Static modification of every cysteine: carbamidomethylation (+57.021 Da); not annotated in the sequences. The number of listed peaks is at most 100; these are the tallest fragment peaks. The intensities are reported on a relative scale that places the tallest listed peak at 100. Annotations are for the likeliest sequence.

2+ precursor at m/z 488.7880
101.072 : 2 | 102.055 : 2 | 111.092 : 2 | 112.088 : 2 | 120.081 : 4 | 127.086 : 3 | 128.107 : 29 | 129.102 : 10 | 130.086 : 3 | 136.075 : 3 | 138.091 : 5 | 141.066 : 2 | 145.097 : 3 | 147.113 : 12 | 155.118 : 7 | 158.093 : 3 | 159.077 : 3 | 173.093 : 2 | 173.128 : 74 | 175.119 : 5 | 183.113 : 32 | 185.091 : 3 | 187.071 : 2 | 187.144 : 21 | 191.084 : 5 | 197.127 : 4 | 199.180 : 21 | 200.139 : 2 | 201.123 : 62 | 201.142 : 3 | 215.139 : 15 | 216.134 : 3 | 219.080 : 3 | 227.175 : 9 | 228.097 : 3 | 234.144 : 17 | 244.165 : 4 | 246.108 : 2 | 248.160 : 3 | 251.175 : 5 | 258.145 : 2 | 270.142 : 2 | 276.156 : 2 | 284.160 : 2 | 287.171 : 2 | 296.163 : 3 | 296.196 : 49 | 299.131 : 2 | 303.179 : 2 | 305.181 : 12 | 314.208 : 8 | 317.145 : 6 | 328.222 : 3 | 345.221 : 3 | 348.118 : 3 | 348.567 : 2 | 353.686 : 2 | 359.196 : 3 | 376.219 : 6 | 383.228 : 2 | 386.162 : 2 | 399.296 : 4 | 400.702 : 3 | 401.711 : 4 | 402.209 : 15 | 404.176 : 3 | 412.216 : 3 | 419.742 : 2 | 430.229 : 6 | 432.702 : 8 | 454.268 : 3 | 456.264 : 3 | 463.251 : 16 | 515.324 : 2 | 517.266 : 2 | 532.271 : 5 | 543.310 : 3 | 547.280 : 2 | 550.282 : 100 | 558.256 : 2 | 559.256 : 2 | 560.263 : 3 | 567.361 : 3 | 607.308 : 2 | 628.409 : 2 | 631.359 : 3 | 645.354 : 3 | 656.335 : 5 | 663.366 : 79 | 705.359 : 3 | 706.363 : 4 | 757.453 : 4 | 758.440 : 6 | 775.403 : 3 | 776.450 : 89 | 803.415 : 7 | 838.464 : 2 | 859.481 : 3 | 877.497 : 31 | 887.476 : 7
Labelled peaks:
- 129.102: y(1)-H2O
- 130.086: y(1)-NH3
- 141.066: int(SA-H2O)
- 147.113: y(1)
- 159.077: int(SA)
- 173.128: a(2)
- 183.113: b(2)-H2O
- 187.144: int(TL-CO)
- 197.127: int(TL-H2O)
- 199.180: int(LI-CO)
- 201.123: b(2)
- 215.139: int(TL)
- 216.134: y(2)-H2O
- 227.175: int(LI)
- 228.097: int(SSA-H2O)
- 234.144: y(2)
- 246.108: int(SSA)
- 287.171: y(3)-H2O
- 296.196: b(3)-H2O
- 305.181: y(3)
- 314.208: b(3)
- 317.145: int(SSAA)
- 328.222: int(TLI)
- 376.219: y(4)
- 463.251: y(5)
- 532.271: y(6)-H2O
- 550.282: y(6)
- 645.354: y(7)-H2O
- 663.366: y(7)
- 758.440: y(8)-H2O
- 776.450: y(8)
- 859.481: y(9)-H2O
- 877.497: y(9)
Possible sequences:
  VTLISSAASK (0.99)
Modified residues: none; Molecular formula: C42H77N11O15; Error: +1.4 ppm; Observed mass: 975.561 Da; Order not shown by the fragments: none

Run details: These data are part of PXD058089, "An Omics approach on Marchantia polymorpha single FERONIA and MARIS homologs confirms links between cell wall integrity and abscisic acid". Source organism: Marchantia polymorpha. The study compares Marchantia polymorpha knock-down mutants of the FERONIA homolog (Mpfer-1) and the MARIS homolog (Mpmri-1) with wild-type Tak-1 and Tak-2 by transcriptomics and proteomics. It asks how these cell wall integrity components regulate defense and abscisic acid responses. The sample: run type: fraction series; material: thallus with rhizoids; pooled conditions: Tak-1, Tak-2, Mpfer-1, Mpmri-1; extract: strong cation exchange fractionation; fraction: SCX fraction 5. The enzyme used for digestion was trypsin. Mass spectrometer: Q Exactive Plus. Fragmentation method: HCD.